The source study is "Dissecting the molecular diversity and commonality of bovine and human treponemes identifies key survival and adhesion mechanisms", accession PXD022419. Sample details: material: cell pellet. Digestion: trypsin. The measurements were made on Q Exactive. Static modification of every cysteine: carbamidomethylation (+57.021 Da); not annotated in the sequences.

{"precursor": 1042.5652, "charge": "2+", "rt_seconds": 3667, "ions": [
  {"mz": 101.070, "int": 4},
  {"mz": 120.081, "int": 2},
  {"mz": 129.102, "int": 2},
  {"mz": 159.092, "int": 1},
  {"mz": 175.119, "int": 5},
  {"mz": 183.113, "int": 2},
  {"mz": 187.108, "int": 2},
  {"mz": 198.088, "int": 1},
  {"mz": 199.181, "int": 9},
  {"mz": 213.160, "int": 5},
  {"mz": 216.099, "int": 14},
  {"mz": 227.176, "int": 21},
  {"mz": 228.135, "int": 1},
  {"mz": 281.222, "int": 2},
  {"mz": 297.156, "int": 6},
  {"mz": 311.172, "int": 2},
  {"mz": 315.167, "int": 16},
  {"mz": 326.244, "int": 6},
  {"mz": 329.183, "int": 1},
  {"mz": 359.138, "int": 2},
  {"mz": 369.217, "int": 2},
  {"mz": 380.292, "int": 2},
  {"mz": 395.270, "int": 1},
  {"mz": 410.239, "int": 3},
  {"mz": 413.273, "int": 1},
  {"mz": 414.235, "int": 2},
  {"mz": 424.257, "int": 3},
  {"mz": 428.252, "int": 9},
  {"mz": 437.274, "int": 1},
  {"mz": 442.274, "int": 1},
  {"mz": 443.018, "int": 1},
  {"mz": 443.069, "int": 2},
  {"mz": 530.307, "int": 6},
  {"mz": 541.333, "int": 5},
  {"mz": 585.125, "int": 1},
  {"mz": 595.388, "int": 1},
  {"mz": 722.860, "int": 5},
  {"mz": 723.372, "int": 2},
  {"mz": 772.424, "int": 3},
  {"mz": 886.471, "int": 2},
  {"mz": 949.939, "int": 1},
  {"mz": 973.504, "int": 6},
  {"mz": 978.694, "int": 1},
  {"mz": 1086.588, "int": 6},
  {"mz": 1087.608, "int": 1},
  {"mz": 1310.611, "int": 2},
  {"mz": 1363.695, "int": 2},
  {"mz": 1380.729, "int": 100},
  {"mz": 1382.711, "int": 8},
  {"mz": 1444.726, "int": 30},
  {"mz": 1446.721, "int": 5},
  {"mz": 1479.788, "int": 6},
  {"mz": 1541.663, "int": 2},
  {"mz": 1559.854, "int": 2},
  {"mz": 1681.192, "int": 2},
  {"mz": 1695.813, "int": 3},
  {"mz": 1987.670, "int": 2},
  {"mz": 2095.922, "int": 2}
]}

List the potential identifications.
ILVSQVPGGM[Oxidation]LSNLENQLR - 99%

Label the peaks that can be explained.
101.07: Imm-Q
175.12: y1
199.18: a2
227.18: b2
297.16: VSQ-H2O internal
311.17: VPGG internal
315.17: VSQ internal
326.24: b3
359.14: PGGM[Oxidation] internal
395.27: b4-H2O
413.27: b4
414.24: VSQV internal
428.25: LVSQ internal
530.31: y4
541.33: b5
722.86: y13^2
772.42: y6
886.47: y7
973.50: y8
1086.59: y9
1380.73: y13-CH4SO
1444.73: y13
1479.79: y14-CH4SO

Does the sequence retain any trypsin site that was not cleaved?
No, none.

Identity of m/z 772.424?
m/z 772.424 is assigned as y6, that is, the last 6 residues (LENQLR), charge 1+.

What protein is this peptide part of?
Oxaloacetate decarboxylase alpha chain (oadA, A0A0B7GW12, Treponema phagedenis), residues 291 to 309 (not unique: other genes encoding it, 1).